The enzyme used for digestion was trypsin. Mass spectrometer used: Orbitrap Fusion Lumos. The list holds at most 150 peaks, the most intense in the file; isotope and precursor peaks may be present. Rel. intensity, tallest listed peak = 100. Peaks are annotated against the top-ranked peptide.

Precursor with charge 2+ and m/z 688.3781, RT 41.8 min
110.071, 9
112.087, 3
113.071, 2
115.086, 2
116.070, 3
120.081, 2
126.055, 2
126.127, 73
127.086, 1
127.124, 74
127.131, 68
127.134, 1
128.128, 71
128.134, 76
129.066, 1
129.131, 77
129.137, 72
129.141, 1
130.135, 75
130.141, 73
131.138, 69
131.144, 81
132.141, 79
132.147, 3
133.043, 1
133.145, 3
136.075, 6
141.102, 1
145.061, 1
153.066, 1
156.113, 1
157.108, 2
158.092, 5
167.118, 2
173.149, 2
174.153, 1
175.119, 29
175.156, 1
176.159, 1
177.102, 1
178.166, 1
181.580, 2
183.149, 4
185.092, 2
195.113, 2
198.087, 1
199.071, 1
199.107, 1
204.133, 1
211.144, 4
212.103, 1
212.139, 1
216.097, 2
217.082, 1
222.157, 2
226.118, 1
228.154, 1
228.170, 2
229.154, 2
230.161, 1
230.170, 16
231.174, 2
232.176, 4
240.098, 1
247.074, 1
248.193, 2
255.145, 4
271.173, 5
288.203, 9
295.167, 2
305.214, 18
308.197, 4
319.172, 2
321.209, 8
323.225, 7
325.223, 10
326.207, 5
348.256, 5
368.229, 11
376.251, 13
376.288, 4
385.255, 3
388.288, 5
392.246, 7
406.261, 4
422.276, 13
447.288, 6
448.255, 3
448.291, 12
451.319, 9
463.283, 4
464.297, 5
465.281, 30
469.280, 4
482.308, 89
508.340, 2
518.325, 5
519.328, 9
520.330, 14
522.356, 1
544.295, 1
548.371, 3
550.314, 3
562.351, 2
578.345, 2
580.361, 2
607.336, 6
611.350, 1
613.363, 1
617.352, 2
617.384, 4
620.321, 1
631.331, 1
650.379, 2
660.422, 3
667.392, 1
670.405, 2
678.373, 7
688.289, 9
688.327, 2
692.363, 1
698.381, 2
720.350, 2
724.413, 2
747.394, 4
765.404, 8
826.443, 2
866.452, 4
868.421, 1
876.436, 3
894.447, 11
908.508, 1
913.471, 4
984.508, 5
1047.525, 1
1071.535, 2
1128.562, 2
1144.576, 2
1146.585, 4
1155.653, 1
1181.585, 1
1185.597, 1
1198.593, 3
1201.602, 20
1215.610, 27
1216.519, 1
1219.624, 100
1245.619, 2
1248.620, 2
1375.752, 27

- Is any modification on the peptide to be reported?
  Yes, it is modified: a TMTpro tag on the N-terminus.

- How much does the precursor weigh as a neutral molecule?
  1374.742 Da, where the mass equals 2 times (m/z − 1.00728).

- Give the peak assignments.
  175.119: y1 +R
288.203: y2 +L
385.255: y3 +P
482.308: y4 +P
611.350: y5 +E
698.381: y6 +S
826.443: y8 +GA
913.471: y9 +S
984.508: y10 +A
392.246: b1 +[TMTpro]-S
463.283: b2 +A
550.314: b3 +S
607.336: b4 +G
678.373: b5 +A
765.404: b6 +S
894.447: b7 +E
157.108: y1-H2O
158.092: y1-NH3
271.173: y2-NH3
368.229: y3-NH3
464.297: y4-H2O
465.281: y4-NH3
747.394: b6-H2O
876.436: b7-H2O
650.379: a5
866.452: a7
1375.752: p
198.087: int. ASG-H2O
216.097: int. ASG
308.197: int. PPL
112.087: immonium R-NH3
305.214: tag ion
126.127: reporter
127.124: reporter
127.131: reporter
127.134: reporter
128.128: reporter
128.134: reporter
129.131: reporter
129.137: reporter
129.141: reporter
130.135: reporter
130.141: reporter
131.138: reporter
131.144: reporter
132.141: reporter
132.147: reporter
133.145: reporter

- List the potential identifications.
  [TMTpro]-SASGASEPPLR, probability 99%